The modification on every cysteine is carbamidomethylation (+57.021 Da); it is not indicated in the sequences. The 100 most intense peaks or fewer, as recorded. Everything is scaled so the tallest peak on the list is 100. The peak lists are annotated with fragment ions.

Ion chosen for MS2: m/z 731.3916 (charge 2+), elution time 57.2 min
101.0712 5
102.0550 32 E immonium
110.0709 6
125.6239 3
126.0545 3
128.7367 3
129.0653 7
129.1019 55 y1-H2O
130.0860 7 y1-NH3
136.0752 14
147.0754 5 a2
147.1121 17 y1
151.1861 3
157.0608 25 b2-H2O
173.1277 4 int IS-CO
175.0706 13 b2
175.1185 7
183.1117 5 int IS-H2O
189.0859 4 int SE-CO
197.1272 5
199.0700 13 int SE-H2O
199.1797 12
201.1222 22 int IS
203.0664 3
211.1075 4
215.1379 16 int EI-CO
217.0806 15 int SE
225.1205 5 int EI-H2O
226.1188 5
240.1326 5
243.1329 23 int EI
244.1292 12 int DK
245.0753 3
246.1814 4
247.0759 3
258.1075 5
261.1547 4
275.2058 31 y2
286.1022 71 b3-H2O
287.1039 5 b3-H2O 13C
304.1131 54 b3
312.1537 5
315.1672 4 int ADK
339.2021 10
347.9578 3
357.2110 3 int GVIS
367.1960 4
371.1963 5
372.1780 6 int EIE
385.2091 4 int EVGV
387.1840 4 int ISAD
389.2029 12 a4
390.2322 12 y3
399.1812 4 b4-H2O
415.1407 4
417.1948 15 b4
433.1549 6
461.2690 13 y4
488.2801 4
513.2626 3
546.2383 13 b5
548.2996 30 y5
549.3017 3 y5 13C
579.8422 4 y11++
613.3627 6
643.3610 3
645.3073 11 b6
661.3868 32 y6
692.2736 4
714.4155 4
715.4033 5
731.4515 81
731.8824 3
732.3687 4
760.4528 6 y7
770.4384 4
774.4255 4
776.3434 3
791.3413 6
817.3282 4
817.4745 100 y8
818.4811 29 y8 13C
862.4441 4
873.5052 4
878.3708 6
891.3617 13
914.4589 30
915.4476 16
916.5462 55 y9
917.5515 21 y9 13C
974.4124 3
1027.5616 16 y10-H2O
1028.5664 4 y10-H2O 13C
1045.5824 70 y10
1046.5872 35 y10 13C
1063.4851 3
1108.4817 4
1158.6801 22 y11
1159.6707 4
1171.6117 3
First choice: SSEIEVGVISADKK
Posterior probability: 99%
Alternatives: none in contention
Mods: none | Calculated monoisotopic mass: 1460.7722 Da | Precursor mass error: -2.5 ppm | Explained intensity: 72% | Source protein: Proteasome subunit alpha type (MEDL_52986, A0A8S3UDH9) | Measured neutral mass: 1460.769 Da

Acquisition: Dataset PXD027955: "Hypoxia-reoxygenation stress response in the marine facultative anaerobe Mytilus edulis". Species of origin: Mytilus edulis. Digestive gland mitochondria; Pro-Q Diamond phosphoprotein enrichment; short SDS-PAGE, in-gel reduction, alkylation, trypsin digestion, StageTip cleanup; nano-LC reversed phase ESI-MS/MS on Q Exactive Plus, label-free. Enzymatic digestion was performed using trypsin.